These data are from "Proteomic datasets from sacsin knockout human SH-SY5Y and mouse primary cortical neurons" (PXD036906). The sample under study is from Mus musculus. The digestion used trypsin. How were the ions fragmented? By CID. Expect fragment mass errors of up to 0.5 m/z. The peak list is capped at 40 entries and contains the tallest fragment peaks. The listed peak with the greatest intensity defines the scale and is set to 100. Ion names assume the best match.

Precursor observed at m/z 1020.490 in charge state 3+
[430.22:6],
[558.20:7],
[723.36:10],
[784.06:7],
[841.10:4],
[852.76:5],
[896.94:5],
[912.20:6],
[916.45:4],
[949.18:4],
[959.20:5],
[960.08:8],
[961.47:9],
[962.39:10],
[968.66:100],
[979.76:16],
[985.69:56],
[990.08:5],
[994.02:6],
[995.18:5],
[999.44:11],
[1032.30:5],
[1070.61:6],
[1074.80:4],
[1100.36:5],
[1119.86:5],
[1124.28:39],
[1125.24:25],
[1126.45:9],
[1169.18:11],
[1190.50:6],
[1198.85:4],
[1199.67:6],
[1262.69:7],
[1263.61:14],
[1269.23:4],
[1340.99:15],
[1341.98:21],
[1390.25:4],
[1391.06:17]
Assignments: {"y15++": 968.66, "y6": 985.69, "b7": 1124.28, "b7 13C": 1125.24, "b18++": 1169.18, "y4": 723.36, "b5": 912.20, "y7": 1100.36, "y17++": 1074.80, "b20++": 1269.23, "b14++": 916.45}
ID: [TMT6plex]-DYC[Carbamidomethyl]LMPDPHSEEGAQDYVSLFK[TMT6plex]
Confidence: high, 90%
Modifications: a TMT 6/10/11-plex tag on the N-terminus, carbamidomethylation on C3 and a TMT 6/10/11-plex tag on K22 | Chemical formula: C130[13C]8H205N29[15N]2O43S2 | Theoretical neutral mass: 3058.4458 Da | Cleavages seen: 7 of 21 | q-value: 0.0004 | Source protein: Nicolin-1 (Nicn1, Q9CQM0) | Stretches of unproven order: D1-M5, P6-D7, P8-A14, Y17-V18, S19-L20, F21-K22